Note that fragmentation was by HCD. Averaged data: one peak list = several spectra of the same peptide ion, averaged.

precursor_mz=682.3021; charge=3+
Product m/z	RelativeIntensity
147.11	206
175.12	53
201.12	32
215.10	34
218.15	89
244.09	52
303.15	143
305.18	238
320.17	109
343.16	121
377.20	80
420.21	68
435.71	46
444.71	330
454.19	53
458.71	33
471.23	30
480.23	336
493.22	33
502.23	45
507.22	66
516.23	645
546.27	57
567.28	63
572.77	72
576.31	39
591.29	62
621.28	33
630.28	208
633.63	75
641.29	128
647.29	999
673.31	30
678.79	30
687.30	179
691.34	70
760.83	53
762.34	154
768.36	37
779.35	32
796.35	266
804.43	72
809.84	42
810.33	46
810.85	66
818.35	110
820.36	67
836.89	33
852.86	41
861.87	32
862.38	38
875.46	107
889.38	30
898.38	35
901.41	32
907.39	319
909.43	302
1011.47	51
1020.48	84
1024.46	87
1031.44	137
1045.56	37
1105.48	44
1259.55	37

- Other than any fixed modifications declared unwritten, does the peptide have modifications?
  Yes, it is modified: carbamidomethylation on M7.

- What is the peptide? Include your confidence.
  {"YRPETDM[+57.0215]ADLDNFDSAK": 0.98}

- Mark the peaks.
  y1 = 147.11, y2-NH3 = 201.12, y2 = 218.15, b2-NH3 = 303.15, y3 = 305.18, b2 = 320.17, LDN internal = 343.16, y4 = 420.21, b4 = 546.27, y5 = 567.28, b6 = 762.34, y7 = 796.35, y8 = 909.43, y9 = 1024.46

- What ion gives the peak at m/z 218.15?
  The ion y2 accounts for m/z 218.15: the last 2 residues (AK), charge 1+.

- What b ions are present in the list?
  b2, b4 and b6.

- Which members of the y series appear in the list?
  y1, y2, y3, y4, y5, y7, y8 and y9.

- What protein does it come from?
  Lysine--tRNA ligase (lysS, P0A8N3), residues 336 to 352.